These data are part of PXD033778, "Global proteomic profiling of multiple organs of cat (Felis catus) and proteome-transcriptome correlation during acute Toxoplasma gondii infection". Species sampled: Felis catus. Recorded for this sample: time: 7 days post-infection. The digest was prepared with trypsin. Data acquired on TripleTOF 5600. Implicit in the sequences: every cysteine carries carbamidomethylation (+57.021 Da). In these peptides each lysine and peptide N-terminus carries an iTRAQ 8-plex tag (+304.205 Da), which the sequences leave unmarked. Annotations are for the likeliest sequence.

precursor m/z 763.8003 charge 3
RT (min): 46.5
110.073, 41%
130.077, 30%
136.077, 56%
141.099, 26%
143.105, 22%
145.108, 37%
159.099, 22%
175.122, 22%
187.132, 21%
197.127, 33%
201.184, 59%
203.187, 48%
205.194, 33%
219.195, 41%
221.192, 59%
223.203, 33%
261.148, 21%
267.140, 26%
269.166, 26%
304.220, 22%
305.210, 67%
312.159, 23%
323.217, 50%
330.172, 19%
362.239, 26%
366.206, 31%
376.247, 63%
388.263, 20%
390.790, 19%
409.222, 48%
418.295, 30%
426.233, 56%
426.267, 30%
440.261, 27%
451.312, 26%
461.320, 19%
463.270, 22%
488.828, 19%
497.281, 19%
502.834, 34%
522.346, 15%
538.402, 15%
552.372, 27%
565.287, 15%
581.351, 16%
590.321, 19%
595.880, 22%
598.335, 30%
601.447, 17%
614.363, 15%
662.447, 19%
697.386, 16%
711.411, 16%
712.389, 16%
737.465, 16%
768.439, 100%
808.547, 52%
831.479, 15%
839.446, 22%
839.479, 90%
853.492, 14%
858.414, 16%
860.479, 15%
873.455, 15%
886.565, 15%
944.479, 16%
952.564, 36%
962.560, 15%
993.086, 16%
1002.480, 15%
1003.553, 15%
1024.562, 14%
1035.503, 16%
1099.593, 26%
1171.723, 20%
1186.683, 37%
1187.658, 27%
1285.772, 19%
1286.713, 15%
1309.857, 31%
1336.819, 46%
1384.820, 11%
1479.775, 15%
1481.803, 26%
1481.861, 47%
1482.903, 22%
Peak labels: y1 (175.12), b1 (376.25), y4-NH3 (409.22), y5 (497.28), b4 2+ (502.83), b5 2+ (552.37), b6 2+ (595.88), y6 (598.34), y7 (711.41), y8 (768.44), b2 (808.55), y9 (839.48), y10 (952.56), y14 (1384.82), y15 (1481.86)
Candidate: AKPVVSFIAGLTAPPGR
Conf.: 99%
Calculated mass: 2288.3830 Da; Precursor error: -1.7 ppm; Share of listed intensity explained: 25%; Cleavages seen: 13 of 16; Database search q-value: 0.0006; From protein: Succinate--CoA ligase [ADP/GDP-forming] subunit alpha, mitochondrial (SUCLG1, A0ABI7VZX1); Protein positions: 279-295